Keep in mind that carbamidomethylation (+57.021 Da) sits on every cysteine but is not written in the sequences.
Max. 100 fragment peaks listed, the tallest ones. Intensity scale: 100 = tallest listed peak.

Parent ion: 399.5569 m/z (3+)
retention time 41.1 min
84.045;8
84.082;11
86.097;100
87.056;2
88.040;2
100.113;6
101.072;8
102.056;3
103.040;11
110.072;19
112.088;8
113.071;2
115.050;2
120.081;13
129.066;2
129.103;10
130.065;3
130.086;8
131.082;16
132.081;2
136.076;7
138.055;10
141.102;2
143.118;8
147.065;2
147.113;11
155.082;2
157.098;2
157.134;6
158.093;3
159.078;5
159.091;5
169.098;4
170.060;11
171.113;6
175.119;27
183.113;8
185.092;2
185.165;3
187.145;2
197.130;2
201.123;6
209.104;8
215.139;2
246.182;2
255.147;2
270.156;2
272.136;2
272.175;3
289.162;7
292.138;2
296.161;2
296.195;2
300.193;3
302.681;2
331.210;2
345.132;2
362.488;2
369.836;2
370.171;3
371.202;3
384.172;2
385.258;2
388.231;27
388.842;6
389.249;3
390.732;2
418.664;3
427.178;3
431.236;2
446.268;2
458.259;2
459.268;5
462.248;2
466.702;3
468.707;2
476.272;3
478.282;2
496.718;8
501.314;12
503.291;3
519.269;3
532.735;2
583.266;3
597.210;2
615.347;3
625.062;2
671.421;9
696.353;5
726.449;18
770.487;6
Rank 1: AM[Oxidation]AHVGLIVNR (99%)
Theoretical neutral mass: 1195.6496 Da | Precursor mass error: -0.6 ppm | Explained intensity: 49% | Bond coverage: 7 of 10 | Protein's organism: Paracoccus denitrificans | Order not fixed by the main ion series: A1-H4
Interpreted peaks: L/I immonium = 86.097; N immonium = 87.056; H immonium = 110.072; R-NH3 immonium = 112.088; internal VG-CO = 129.103; internal GL-CO = 143.118; b2-CH4SO+ = 155.082; internal VG = 157.098; y1-NH3+ = 158.093; internal GL = 171.113; y1+ = 175.119; internal AH = 209.104; y2-NH3+ = 272.136; y2+ = 289.162; b6++ = 292.138; y3-NH3+ = 371.202; y3+ = 388.231; b4+ = 427.178; b5-CH4SO+ = 462.248; y4+ = 501.314; b6-CH4SO+ = 519.269; b6+ = 583.266; y6+ = 671.421; b7+ = 696.353; y7+ = 770.487

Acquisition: Sample: Paracoccus denitrificans PD1222. Cleaved with trypsin. Measured on Q Exactive.